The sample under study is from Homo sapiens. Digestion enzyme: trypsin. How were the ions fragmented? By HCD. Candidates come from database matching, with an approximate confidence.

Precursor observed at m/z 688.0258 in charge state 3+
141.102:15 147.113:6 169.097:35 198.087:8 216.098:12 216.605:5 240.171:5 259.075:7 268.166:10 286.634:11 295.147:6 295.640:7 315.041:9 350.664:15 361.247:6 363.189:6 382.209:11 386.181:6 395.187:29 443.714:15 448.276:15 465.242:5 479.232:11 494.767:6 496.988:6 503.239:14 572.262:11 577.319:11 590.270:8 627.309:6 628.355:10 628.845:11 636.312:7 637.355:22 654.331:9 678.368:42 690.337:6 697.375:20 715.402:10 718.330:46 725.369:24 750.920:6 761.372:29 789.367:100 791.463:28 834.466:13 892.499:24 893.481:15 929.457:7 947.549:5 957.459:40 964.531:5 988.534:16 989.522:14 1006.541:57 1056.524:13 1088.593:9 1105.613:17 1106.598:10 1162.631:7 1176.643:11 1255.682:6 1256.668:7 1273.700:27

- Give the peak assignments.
  147.113 y1 +K, 361.247 y3 +TL, 448.276 y4 +S, 577.319 y5 +E, 678.368 y6 +T, 892.499 y8 +TL, 1006.541 y9 +N, 1105.613 y10 +V, 1176.643 y11 +A, 1273.700 y12 +P, 637.355 y12 2+, 216.605 b3 2+ +RQM[Oxidation], 503.239 b4 +A, 590.270 b5 +S, 295.640 b5 2+, 718.330 b6 +Q, 789.367 b7 +A, 395.187 b7 2+, 443.714 b8 2+ +P, 957.459 b9 +A, 479.232 b9 2+, 1056.524 b10 +V, 636.312 b12 2+ +NT, 988.534 y9-H2O, 989.522 y9-NH3, 494.767 y9-H2O 2+, 1088.593 y10-NH3, 1255.682 y12-H2O, 1256.668 y12-NH3, 628.845 y12-NH3 2+, 572.262 b5-H2O, 286.634 b5-H2O 2+, 654.331 b6-CH4SO, 350.664 b6-H2O 2+, 725.369 b7-CH4SO, 386.181 b7-H2O 2+, 627.309 b12-H2O 2+, 690.337 a6, 761.372 a7, 929.457 a9, 141.102 int. AP-CO, 169.097 int. AP, 198.087 int. SQ-H2O, 216.098 int. SQ, 268.166 int. PAV, 382.209 int. PAVN

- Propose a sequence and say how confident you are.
  RQM[Oxidation]ASQAPAVNTLTESTLK (confidence 0.99)

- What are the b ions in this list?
  b3, b4, b5, b6, b7, b8, b9, b10 and b12.

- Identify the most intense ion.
  The peak at m/z 789.367 is the ion b7, which here means the first 7 residues (RQMASQA), charge 1+.

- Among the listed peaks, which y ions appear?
  y1, y3, y4, y5, y6, y8, y9, y10, y11 and y12.